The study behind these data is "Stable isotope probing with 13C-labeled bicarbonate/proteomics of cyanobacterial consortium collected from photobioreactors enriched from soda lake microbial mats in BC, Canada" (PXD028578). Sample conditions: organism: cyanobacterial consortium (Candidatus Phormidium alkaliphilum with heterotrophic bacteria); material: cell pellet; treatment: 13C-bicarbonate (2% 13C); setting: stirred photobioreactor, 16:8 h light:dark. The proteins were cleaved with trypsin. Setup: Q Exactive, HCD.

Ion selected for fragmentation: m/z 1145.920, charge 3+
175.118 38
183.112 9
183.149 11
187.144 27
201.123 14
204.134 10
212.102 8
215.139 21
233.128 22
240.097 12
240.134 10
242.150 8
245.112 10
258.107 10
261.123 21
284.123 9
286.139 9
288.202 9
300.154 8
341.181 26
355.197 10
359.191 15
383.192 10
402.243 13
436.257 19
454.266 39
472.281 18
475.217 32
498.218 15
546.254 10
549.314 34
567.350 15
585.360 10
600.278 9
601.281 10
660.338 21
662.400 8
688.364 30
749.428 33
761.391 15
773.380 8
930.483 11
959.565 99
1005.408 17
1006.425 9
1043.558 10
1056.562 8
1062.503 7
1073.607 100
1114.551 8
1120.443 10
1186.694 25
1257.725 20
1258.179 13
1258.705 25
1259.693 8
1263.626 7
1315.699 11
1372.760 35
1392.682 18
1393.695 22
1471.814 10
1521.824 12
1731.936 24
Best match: GTVTIIDPGEVDYTNEPYVDAINPLSIFNLR (secure, 99%)
Share of listed intensity explained: 68%
Bond coverage: 16 of 30
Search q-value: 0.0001
Neutral mass: 3434.738 Da
Stretches of unproven order: G1-T4, D7-E16, P17-Y18, P24-L25
Ion assignments: {"175.118": "y1+", "183.112": "internal-TV-H2O", "187.144": "internal-TI-CO", "201.123": "internal-TV", "212.102": "internal-NP", "215.139": "internal-TI", "233.128": "internal-PY-CO", "240.134": "b3-H2O+", "261.123": "internal-PY", "284.123": "internal-PGE", "286.139": "internal-GEV", "288.202": "y2+", "300.154": "internal-DAI", "341.181": "b4-H2O+", "359.191": "b4+", "383.192": "internal-IDPG", "402.243": "y3+", "454.266": "b5-H2O+", "472.281": "b5+", "475.217": "internal-PYVD", "498.218": "internal-PGEVD", "546.254": "internal-PYVDA", "549.314": "y4+", "567.350": "b6-H2O+", "585.360": "b6+", "662.400": "y5+", "749.428": "y6+", "959.565": "y8+", "1073.607": "y9+", "1186.694": "y10+", "1257.725": "y11+", "1372.760": "y12+", "1471.814": "y13+", "1731.936": "y15+"}